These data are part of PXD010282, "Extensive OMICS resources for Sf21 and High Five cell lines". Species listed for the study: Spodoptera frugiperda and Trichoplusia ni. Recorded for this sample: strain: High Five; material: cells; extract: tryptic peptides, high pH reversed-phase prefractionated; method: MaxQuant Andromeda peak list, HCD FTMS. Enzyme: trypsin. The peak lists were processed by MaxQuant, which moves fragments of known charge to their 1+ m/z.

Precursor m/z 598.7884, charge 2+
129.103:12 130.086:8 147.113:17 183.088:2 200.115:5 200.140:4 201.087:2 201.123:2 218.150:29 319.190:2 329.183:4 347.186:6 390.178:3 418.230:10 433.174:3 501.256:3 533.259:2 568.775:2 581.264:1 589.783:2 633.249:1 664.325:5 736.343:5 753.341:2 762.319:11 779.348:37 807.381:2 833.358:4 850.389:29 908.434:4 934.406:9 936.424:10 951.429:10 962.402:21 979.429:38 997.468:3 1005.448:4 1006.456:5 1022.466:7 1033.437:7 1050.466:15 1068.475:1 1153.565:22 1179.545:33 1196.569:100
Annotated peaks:
  147.11 y1
  218.15 y2
  418.23 y4
  533.26 y5
  753.34 y7
  997.47 y9
  200.12 b1
  347.19 b2
  501.26 b4
  664.33 b5
  779.35 b6
  390.18 b6^2+
  850.39 b7
  979.43 b8
  1050.47 b9
  129.10 y1-H2O
  130.09 y1-NH3
  200.14 y2-H2O
  201.12 y2-NH3
  329.18 y3-H2O
  762.32 b6-NH3
  833.36 b7-NH3
  962.40 b8-NH3
  1033.44 b9-NH3
  319.19 a2
  951.43 a8
  1022.47 a9
  589.78 parent-H2O^2+
  1196.57 parent
  201.09 int(AE)
  433.17 int(PGYD)
  633.25 int(PGYDAE)
Candidates:
1. [+43.0058]-RFPGYDAEAK	strong
Precursor error: +0.1 ppm | Intensity explained: 80% | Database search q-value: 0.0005 | Neutral mass: 1195.562 Da | Stretches of unproven order: none